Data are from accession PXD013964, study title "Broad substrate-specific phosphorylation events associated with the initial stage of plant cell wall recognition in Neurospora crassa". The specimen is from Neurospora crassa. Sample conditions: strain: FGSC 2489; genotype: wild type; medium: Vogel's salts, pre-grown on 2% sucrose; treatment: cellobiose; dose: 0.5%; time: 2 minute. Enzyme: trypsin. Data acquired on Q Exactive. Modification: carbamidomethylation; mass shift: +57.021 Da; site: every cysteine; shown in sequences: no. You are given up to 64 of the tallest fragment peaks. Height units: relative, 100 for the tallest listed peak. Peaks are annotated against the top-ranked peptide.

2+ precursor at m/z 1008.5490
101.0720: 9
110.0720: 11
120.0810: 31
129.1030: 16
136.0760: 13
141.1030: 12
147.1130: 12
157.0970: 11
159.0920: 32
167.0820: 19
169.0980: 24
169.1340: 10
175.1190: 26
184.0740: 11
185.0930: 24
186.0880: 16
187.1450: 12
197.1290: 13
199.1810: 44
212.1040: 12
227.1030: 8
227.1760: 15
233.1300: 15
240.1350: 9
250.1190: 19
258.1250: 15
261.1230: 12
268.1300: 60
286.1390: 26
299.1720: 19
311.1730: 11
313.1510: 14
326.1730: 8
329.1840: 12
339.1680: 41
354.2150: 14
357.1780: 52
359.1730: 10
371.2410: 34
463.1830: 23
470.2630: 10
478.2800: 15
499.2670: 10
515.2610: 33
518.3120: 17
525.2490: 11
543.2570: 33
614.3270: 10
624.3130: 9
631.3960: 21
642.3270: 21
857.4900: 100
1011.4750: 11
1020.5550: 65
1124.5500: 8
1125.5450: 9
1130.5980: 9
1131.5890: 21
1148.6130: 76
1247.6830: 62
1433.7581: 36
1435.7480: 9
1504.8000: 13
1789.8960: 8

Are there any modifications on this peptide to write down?
Modifications to report: none.

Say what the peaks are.
- 175.1190: y1 +R
- 371.2410: y3 +PV
- 518.3120: y4 +F
- 631.3960: y5 +L
- 857.4900: y7 +PE
- 1020.5550: y8 +Y
- 1148.6130: y9 +Q
- 1247.6830: y10 +V
- 1433.7581: y11 +W
- 1504.8000: y12 +A
- 227.1760: b2 +II
- 354.2150: y3-NH3
- 1130.5980: y9-H2O
- 1131.5890: y9-NH3
- 199.1810: a2
- 157.0970: int. PS-CO
- 167.0820: int. PS-H2O
- 169.1340: int. PV-CO
- 185.0930: int. PS
- 197.1290: int. PV
- 227.1030: int. PE
- 233.1300: int. YP-CO
- 258.1250: int. AW
- 261.1230: int. YP
- 268.1300: int. PST-H2O
- 286.1390: int. PST
- 357.1780: int. PSTA
- 359.1730: int. TAW
- 543.2570: int. PSTAW
- 642.3270: int. PSTAWV
- 101.0720: imm(Q)
- 120.0810: imm(F)
- 136.0760: imm(Y)
- 159.0920: imm(W)

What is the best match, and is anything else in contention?
IIPSTAWVQYPELFPVR (prob. 99%)

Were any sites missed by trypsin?
None were missed.